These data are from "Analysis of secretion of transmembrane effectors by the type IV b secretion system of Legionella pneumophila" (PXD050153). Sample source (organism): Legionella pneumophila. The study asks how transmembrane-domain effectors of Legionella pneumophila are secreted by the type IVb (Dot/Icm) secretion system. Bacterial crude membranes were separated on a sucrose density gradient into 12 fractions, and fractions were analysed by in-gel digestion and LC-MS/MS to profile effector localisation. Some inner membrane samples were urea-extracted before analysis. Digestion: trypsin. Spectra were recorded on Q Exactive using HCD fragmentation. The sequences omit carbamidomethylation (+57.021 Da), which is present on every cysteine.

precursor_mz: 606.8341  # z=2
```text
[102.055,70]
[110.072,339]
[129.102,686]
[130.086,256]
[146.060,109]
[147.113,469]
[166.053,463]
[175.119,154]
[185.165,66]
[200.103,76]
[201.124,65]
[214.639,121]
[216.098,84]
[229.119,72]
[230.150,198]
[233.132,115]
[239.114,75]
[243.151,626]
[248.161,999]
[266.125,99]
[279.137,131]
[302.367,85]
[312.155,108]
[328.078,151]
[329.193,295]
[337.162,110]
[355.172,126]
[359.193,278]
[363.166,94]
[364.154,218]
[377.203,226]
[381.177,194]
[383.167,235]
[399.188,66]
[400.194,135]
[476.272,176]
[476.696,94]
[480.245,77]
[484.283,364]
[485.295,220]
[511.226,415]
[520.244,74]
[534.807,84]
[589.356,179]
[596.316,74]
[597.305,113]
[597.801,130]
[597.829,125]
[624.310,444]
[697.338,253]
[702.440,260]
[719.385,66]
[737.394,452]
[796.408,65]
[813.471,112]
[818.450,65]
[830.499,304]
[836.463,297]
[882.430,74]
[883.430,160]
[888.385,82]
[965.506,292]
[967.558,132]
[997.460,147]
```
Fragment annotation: 102.055 (imm(E)), 110.072 (imm(H)), 129.102 (y1-H2O), 130.086 (y1-NH3), 147.113 (y1), 201.124 (int. VE-CO), 229.119 (int. VE), 230.150 (y2-H2O), 239.114 (int. TH), 248.161 (y2), 266.125 (int. HQ), 355.172 (a4), 359.193 (y3-H2O), 377.203 (y3), 383.167 (b4), 476.272 (y4), 484.283 (y8(2+)), 511.226 (b5), 534.807 (y9(2+)), 589.356 (y5), 596.316 (a6), 597.829 (parent-H2O(2+)), 624.310 (b6), 702.440 (y6), 719.385 (b7-H2O), 737.394 (b7), 813.471 (y7-NH3), 818.450 (b8-H2O), 830.499 (y7), 836.463 (b8), 965.506 (b9), 967.558 (y8)
Suggested sequence: SGTHQIIVETK (prob. 50%); alternatively SGTHQILVETK (prob. 50%)
Mass alone cannot separate the I and L versions.
Measured neutral mass: 1211.654 Da